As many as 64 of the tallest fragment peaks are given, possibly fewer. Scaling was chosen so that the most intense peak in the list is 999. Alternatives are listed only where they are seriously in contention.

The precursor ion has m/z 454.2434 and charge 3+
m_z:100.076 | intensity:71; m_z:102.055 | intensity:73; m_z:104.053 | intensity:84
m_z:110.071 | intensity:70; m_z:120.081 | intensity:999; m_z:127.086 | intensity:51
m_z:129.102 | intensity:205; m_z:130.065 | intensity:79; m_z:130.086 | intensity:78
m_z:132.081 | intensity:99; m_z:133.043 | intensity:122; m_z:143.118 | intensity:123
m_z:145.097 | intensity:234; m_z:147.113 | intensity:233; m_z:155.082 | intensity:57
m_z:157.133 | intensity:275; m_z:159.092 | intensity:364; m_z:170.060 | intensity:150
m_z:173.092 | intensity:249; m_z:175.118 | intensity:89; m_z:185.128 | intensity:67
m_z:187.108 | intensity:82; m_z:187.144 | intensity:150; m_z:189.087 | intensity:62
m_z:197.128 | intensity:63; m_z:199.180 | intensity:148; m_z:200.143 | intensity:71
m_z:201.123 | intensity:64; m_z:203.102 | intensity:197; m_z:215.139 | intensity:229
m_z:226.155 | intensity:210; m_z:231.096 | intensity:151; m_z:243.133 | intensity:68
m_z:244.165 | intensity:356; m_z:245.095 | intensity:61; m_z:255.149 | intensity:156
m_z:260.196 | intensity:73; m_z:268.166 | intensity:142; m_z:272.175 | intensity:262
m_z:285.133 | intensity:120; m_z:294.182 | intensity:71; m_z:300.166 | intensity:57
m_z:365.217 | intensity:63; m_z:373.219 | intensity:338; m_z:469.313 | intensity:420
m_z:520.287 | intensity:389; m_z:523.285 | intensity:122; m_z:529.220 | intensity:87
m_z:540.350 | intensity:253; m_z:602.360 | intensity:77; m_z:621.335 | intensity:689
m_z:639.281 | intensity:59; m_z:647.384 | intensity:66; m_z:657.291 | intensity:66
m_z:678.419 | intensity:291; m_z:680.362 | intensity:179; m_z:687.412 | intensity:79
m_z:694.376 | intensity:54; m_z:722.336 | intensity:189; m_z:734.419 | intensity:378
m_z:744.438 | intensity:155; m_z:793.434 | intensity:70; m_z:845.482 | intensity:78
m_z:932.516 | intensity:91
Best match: WLESTGFAPKPK, probability 90%
Molecular formula: C65H97N15O17
Calculated mass: 1359.7187 Da
Explained intensity: 36%
Backbone bonds with an ion: 9 of 11
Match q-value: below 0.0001
Residues whose order the peaks leave open: W1-L2, P9-K10
Assigned peaks:
m/z 102.06: imm(E)
m/z 120.08: imm(F)
m/z 129.10: y1-H2O
m/z 130.09: y1-NH3
m/z 147.11: y1
m/z 159.09: imm(W)
m/z 226.16: y2-H2O
m/z 244.17: y2
m/z 272.18: a2
m/z 300.17: b2
m/z 469.31: y4
m/z 540.35: y5
m/z 687.41: y6
m/z 744.44: y7
m/z 845.48: y8
m/z 932.52: y9
Likely also present: ATLTFPTR (2+), giving b2 173.09, y1 175.12, y3 373.22, y4 520.29, y5 621.34, y6 734.42

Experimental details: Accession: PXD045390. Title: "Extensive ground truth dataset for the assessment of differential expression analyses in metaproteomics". The proteins had been digested by trypsin. Spectra were recorded on Orbitrap Exploris 480 using HCD fragmentation.